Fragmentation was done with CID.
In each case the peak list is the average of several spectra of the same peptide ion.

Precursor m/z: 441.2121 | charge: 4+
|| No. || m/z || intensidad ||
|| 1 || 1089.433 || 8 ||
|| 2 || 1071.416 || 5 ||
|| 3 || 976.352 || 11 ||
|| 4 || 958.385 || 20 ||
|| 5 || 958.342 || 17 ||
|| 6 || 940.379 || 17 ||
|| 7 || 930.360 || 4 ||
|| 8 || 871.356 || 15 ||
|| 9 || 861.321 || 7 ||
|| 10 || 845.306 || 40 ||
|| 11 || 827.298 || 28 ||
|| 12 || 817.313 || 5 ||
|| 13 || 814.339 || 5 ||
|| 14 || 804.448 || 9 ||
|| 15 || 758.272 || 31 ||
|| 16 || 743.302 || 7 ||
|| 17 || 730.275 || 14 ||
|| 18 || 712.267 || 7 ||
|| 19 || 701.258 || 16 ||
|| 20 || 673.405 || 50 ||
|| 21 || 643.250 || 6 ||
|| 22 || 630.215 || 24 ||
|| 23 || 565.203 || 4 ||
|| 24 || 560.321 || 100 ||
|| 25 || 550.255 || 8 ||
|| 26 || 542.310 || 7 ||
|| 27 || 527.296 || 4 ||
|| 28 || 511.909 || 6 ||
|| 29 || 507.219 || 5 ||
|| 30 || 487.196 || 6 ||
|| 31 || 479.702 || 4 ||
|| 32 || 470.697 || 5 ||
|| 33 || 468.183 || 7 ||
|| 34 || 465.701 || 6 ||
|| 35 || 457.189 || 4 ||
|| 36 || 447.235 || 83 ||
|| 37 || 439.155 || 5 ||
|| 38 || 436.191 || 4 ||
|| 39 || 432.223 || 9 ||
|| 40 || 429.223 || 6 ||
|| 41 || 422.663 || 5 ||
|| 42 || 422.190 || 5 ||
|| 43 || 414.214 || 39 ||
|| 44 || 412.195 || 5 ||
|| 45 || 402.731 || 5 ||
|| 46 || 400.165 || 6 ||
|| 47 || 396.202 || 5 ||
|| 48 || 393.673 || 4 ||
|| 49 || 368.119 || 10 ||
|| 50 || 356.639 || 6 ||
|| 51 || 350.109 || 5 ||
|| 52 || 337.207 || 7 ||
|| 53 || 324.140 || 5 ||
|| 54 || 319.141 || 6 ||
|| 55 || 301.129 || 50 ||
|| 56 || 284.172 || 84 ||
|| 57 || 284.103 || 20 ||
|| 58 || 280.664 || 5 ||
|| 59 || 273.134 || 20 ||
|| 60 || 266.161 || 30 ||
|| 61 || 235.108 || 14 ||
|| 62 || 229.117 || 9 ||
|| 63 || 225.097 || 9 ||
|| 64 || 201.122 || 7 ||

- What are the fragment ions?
  560.321 (y4), 284.172 (y2), 447.235 (y3), 673.405 (y5), 301.129 (internal YH), 414.214 (internal IYH), 266.161 (y2-H2O), 273.134 (internal YH-CO), 958.385 (b9), 940.379 (b9-H2O), 871.356 (b8), 368.119 (internal DHD), 229.117 (b2), 804.448 (y6), 1089.433 (b10), 550.255 (y14+++), 337.207 (y5++), 542.310 (y4-H2O), 743.302 (b6), 201.122 (a2), 429.223 (y3-H2O), 511.909 (y13+++), 400.165 (internal FDH), 280.664 (y4++), 470.697 (b9-H2O++), 814.339 (b7), 402.731 (y6++), 439.155 (internal DHDA), 1071.416 (b10-H2O), 527.296 (internal IIYH), 436.191 (b8++), 479.702 (b9++)

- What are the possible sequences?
  1. LDFDHDAGSMIIYHK	99%